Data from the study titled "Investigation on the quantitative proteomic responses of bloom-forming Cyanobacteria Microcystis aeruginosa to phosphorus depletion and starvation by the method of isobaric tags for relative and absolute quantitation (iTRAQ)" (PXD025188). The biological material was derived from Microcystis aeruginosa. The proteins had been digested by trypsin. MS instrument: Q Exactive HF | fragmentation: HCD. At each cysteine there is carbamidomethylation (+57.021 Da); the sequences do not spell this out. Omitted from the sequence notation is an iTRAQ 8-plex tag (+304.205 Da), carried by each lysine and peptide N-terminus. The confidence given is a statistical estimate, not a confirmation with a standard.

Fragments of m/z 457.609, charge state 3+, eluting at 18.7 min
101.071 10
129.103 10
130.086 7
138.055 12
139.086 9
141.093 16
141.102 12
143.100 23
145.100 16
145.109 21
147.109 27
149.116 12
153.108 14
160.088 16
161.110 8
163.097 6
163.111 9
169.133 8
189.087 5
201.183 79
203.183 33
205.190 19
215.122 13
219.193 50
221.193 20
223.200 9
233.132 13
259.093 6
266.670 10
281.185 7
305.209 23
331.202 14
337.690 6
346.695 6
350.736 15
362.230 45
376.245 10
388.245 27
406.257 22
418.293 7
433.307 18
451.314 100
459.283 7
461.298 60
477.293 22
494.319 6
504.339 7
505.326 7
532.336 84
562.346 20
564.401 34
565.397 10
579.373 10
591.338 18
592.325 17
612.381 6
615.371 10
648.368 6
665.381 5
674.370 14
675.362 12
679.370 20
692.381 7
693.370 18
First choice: GVAM[Oxidation]LQK
Probability correct: 90%
Mods: oxidation on M4; Formula: C46[13C]14H107N15[15N]2O16S; Theoretical neutral mass: 1369.8213 Da; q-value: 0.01; Order not shown by the fragments: none
Ion assignments: 101.07 is Q immonium, 305.21 is intact tag, 362.23 is b1, 433.31 is a2, 451.31 is y1, 461.30 is b2, 504.34 is a3, 532.34 is b3, 562.35 is y2-NH3, 579.37 is y2, 615.37 is b4-CH4SO, 679.37 is b4